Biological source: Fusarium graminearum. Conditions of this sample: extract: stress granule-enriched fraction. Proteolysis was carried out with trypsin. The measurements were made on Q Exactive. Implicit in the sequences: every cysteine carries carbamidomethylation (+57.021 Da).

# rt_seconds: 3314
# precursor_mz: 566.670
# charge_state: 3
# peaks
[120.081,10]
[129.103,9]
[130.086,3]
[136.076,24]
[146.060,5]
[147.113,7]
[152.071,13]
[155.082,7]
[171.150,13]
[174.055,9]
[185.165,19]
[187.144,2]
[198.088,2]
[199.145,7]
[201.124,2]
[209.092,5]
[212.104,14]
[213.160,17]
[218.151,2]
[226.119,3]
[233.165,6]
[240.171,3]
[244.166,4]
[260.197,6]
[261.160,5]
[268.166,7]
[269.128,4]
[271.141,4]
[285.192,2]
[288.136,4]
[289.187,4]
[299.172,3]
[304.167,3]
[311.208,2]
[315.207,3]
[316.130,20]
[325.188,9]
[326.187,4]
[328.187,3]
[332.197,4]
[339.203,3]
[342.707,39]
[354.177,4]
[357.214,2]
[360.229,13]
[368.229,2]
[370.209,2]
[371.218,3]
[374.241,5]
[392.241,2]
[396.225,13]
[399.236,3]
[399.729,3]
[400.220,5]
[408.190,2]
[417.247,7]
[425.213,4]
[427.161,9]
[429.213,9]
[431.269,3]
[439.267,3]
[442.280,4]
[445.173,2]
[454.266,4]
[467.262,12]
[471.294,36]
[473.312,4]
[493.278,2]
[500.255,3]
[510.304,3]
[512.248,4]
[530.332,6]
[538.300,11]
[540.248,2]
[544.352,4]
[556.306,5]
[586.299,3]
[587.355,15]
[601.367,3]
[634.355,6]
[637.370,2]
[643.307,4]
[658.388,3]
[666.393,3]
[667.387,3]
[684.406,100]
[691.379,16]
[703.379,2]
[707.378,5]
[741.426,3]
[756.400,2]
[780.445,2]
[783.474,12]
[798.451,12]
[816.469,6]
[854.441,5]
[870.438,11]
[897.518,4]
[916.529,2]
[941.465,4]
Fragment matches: imm F 120.081, y1-H2O 129.103, y1-NH3 130.086, y1 147.113, PG internal 155.082, VV-CO internal 171.150, a2 185.165, VV internal 199.145, y2-NH3 201.124, b2 213.160, y2 218.151, FL-CO internal 233.165, FL internal 261.160, PGI internal 268.166, QAA internal 271.141, y3 289.187, GIQ internal 299.172, FLA internal 332.197, y7++ 342.707, TGVV internal 357.214, b3 360.229, GIQA internal 370.209, y8++ 392.241, PGIQ internal 396.225, y4-H2O 399.236, y4-NH3 400.220, y4 417.247, VFLA internal 431.269, PGIQA internal 467.262, b4 473.312, y5 530.332, PGIQAA internal 538.300, b5 544.352, y6 587.355, b6 601.367, b7 658.388, y7 684.406, b8-H2O 741.426, y8 783.474, b9-H2O 798.451, b9 816.469, b10-H2O 897.518
Peptide call: LVFLAGGTGVVPGIQAAK [firm, 99%]
Modified residues: none
Elemental formula: C79H132N20O21
Calculated mass: 1696.9876 Da
Intensity explained: 56%
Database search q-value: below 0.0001
Protein match: Altered inheritance of mitochondria protein 32 (FUG_LOCUS89415, A0A4E9EB88)
Position in protein: 559-576
Protein's organism: Gibberella zeae
Precursor neutral mass: 1696.988 Da